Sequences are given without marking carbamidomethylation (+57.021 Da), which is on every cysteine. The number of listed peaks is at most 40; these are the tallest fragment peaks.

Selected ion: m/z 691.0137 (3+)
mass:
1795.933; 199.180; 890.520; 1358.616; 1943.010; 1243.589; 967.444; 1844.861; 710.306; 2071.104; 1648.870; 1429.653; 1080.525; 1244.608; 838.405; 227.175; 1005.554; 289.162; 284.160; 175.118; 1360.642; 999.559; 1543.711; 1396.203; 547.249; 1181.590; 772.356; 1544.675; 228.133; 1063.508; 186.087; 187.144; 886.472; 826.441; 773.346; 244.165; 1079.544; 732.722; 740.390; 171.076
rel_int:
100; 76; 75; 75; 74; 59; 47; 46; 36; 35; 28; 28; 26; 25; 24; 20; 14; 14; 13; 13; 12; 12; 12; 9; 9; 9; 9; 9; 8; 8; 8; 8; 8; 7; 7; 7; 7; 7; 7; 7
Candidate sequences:
1. LISTINAN(+0.98)YIEKYEENR, 0.98
Modifications: deamidation on N8
Molecular formula: C91H143N23O32
Precursor error: -3.7 ppm
Explained intensity: 52%
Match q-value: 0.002
Protein match: Large ribosomal subunit protein eL8B (RPL8B, Q5ANA1)
Measured neutral mass: 2070.019 Da
Order not fixed by the main ion series: S3-I5
Identified fragments: y1 175.118 | int. NA 186.087 | a2 199.180 | b2 227.175 | int. IN 228.133 | y2 289.162 | y4 547.249 | y5 710.306 | y12^2 772.356 | y6 838.405 | y7 967.444 | y8-NH3 1063.508 | y8 1080.525 | y9 1243.589 | y10 1358.616 | y11 1429.653 | y12 1543.711 | y15 1844.861

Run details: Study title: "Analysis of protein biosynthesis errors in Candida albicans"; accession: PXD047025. Species: Candida albicans. Sample conditions: strain: T0; genotype: wild type; material: cells; medium: YPD; time: exponential phase (OD 1.0-1.5). Digestion enzyme: trypsin. The instrument in this experiment was Q Exactive.